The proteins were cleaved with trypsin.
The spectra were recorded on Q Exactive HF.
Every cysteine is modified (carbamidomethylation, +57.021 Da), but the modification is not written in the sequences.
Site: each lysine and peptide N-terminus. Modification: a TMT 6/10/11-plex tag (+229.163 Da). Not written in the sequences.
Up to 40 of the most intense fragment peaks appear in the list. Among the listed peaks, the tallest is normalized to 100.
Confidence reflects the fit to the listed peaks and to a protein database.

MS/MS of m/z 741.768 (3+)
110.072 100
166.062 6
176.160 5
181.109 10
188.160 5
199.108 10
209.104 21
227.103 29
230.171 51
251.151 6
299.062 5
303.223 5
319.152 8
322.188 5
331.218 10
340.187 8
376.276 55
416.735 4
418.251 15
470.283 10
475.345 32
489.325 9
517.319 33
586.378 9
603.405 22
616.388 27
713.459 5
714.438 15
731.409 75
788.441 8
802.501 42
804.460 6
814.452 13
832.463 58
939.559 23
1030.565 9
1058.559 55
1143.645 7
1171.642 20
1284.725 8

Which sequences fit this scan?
{"TSVVDTPEIIHAQQVK": 0.99}

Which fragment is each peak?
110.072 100 Imm-H
166.062 6 ?
176.160 5 ?
181.109 10 internal HA-CO
188.160 5 ?
199.108 10 internal TP
209.104 21 internal HA
227.103 29 internal PE
230.171 51 whole tag
251.151 6 internal IH
299.062 5 ?
303.223 5 a1
319.152 8 ?
322.188 5 internal IHA
331.218 10 b1
340.187 8 internal PEI
376.276 55 y1
416.735 4 ?
418.251 15 b2
470.283 10 y6(2+)
475.345 32 y2
489.325 9 a3
517.319 33 b3
586.378 9 y3-NH3
603.405 22 y3
616.388 27 b4
713.459 5 ?
714.438 15 y4-NH3
731.409 75 b5
788.441 8 ?
802.501 42 y5
804.460 6 y12(2+)
814.452 13 b6-H2O
832.463 58 b6
939.559 23 y6
1030.565 9 a8
1058.559 55 b8
1143.645 7 a9
1171.642 20 b9
1284.725 8 b10

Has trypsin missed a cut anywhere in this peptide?
Count: 0.